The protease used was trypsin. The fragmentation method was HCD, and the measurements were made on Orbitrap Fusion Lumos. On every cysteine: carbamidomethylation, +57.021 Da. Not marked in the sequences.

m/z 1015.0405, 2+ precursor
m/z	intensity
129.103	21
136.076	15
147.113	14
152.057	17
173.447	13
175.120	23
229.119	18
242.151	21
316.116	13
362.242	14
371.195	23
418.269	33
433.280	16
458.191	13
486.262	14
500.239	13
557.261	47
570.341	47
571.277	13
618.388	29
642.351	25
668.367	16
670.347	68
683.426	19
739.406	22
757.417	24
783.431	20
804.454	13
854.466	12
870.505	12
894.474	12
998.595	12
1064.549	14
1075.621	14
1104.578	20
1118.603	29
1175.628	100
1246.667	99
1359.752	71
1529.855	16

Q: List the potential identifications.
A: AAVEEGIIAGGGSAYIHASKK
Probability correct: 99%
Next best: none in contention

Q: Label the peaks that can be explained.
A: {"y12": 1175.628, "y13": 1246.667, "y14": 1359.752, "b7": 670.347, "y5": 570.341, "b6": 557.261, "y11": 1118.603, "a7": 642.351, "b4": 371.195, "y1-H2O": 129.103, "b3": 242.151, "b8": 783.431, "y6": 683.426, "int. VE": 229.119, "y4": 433.280, "y16": 1529.855, "imm(Y)": 136.076, "y3": 362.242, "y1": 147.113, "b5": 500.239, "int. EEG": 316.116, "b9": 854.466, "y18++": 894.474}

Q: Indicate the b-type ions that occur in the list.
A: b3, b4, b5, b6, b7, b8 and b9.

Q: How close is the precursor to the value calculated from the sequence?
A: The theoretical m/z is 1015.0393, which gives an error of +1.2 ppm.

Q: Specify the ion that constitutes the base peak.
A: The ion y12 gives the peak at m/z 1175.628; it corresponds to the last 12 residues (GGGSAYIHASKK), charge 1+.